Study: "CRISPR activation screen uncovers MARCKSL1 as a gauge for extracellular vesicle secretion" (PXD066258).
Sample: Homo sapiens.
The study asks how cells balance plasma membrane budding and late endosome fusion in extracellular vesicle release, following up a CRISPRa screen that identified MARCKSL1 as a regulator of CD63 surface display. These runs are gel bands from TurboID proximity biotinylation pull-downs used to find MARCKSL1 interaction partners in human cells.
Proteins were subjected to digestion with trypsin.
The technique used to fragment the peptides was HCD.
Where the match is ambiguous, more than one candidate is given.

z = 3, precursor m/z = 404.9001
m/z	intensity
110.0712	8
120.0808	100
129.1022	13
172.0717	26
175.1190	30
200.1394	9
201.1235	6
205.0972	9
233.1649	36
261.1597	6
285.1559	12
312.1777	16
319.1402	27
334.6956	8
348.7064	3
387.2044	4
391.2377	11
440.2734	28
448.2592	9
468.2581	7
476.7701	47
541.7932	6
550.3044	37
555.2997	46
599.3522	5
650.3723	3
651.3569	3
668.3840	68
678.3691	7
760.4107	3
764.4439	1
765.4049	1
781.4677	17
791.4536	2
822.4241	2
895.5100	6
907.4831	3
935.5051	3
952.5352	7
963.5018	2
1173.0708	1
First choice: LFGNILDKHR (confidence 99%)
Precursor error: +0.8 ppm
Bond coverage: 9 of 9
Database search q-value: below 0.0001
Organism: Homo sapiens
Explained peaks:
H immonium 110.0712
F immonium 120.0808
internal-GN 172.0717
y1 175.1190
internal-FG 205.0972
a2 233.1649
b2 261.1597
internal-GNI 285.1559
y2 312.1777
internal-FGN 319.1402
y5^2 334.6956
y6^2 391.2377
y3 440.2734
y7^2 448.2592
y8-17^2 468.2581
y8^2 476.7701
y9-17^2 541.7932
y9^2 550.3044
y4 555.2997
y5-18 650.3723
y5-17 651.3569
y5 668.3840
y6-17 764.4439
y6 781.4677
y7 895.5100
y8-17 935.5051
y8 952.5352